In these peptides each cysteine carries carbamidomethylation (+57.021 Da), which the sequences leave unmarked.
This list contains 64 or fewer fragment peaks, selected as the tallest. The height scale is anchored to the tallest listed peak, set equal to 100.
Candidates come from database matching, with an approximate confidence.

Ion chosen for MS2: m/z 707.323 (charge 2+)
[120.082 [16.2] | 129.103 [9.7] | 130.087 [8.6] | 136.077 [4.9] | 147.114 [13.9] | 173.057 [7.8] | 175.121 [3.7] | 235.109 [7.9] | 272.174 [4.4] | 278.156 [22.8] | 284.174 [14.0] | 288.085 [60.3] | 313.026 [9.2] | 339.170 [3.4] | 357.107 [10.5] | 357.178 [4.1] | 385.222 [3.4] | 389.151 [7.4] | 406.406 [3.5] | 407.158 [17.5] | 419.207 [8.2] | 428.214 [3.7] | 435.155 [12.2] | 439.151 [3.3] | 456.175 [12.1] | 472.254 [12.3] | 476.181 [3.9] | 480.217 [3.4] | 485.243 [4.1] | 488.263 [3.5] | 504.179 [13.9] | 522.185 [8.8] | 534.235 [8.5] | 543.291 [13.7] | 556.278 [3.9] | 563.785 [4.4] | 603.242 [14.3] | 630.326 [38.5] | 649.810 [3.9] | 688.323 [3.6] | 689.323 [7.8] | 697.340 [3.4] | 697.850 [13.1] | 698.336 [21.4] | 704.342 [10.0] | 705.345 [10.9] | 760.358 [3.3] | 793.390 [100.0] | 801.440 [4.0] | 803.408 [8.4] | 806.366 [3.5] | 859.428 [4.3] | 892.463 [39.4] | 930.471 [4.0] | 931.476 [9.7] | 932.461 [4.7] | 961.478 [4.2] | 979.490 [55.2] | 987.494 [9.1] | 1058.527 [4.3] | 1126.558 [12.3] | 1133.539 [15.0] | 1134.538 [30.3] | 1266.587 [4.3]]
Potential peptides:
1) N[Deamidated]GDFSVYSASTHK, high, 99%
Calculated mass: 1412.6208 Da
Organism: Homo sapiens
Neutral mass: 1412.631 Da
Residues whose order the peaks leave open: none
Fragment assignments: 147.114 (y1 +K), 284.174 (y2 +H), 385.222 (y3 +T), 472.254 (y4 +S), 543.291 (y5 +A), 630.326 (y6 +S), 793.390 (y7 +Y), 892.463 (y8 +V), 979.490 (y9 +S), 1126.558 (y10 +F), 563.785 (y10^2+), 649.810 (y12^2+ +GD), 173.057 (b2 +N[Deamidated]G), 288.085 (b3 +D), 435.155 (b4 +F), 522.185 (b5 +S), 129.103 (y1-18), 130.087 (y1-17), 961.478 (y9-18), 504.179 (b5-18), 603.242 (b6-18), 407.158 (a4), 235.109 (internal FS), 120.082 (Imm-F), 136.077 (Imm-Y)

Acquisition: Taxon: Homo sapiens. The experiment used HCD for fragmentation.